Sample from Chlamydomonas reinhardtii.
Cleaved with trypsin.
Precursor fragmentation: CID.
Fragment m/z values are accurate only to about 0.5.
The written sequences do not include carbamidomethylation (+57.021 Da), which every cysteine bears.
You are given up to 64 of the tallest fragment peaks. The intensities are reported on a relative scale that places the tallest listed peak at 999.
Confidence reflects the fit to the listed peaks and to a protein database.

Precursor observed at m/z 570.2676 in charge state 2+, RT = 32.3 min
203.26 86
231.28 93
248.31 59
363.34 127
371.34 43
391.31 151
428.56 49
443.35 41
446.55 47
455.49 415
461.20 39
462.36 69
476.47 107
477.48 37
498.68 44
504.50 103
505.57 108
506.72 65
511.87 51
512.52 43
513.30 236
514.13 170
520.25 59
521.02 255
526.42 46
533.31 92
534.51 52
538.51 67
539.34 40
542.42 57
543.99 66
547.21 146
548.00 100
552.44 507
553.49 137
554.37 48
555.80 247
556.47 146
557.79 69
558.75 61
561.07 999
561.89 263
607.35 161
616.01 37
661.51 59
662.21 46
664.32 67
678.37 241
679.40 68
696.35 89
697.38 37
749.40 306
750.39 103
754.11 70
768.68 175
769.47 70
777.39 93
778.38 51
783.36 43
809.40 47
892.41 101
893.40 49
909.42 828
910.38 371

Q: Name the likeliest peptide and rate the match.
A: VMCAAMLDTK, near certain

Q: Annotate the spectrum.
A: 203.26 (a2), 231.28 (b2), 248.31 (y2), 363.34 (y3), 391.31 (b3), 455.49 (y8²⁺), 462.36 (b4), 521.02 (y9²⁺), 533.31 (b5), 561.07 (precursor-H2O²⁺), 607.35 (y5), 664.32 (b6), 678.37 (y6), 679.40 (y6 isotope), 749.40 (y7), 750.39 (y7 isotope), 777.39 (b7), 778.38 (b7 isotope), 892.41 (b8), 893.40 (b8 isotope), 909.42 (y8), 910.38 (y8 isotope)

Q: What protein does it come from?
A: Pyruvate kinase (CHLRE_12g533550v5, A8IVR6), residues 75 to 84.

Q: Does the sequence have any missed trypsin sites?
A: No, none.